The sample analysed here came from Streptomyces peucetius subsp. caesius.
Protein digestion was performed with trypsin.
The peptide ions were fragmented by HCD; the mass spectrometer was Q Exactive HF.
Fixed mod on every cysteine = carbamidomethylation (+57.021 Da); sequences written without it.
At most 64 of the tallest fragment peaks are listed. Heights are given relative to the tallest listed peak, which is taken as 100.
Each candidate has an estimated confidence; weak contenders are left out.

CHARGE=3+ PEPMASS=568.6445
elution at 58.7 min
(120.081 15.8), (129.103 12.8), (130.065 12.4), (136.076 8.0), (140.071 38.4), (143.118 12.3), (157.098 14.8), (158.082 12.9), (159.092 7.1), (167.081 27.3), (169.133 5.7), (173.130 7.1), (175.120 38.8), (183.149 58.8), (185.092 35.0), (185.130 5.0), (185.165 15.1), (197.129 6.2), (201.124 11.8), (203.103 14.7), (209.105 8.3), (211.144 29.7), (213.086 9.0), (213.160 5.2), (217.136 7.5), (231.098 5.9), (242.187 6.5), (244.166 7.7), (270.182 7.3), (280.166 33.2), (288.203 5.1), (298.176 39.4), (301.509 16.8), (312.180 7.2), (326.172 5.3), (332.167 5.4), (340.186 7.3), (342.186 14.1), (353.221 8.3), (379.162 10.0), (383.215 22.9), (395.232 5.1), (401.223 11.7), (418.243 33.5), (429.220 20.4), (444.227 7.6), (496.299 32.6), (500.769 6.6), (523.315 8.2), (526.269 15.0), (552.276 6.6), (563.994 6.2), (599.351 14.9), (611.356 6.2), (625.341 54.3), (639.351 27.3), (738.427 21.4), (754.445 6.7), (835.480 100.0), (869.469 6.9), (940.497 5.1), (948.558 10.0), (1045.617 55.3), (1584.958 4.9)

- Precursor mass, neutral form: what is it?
  1702.912 Da = 3 × (m/z − 1.00728).

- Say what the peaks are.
  175.120 [y1+]; 203.103 [a2+]; 213.086 [b2-H2O+]; 231.098 [b2+]; 280.166 [internal PSL-H2O]; 298.176 [internal PSL]; 312.180 [y2+]; 332.167 [internal SLM]; 340.186 [internal PIE]; 342.186 [internal LMP]; 383.215 [y3+]; 418.243 [y7++]; 429.220 [internal PSLM]; 496.299 [y4+]; 523.315 [y9++]; 526.269 [internal PSLMP]; 625.341 [y5+]; 639.351 [internal PSLMPL]; 738.427 [y6+]; 835.480 [y7+]; 948.558 [y8+]; 1045.617 [y9+]

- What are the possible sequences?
  ETPSLMPLPIELAHR
Confidence in the match: 99%

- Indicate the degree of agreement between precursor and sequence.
  Using the theoretical m/z of 568.6432, one obtains an error of +2.4 ppm.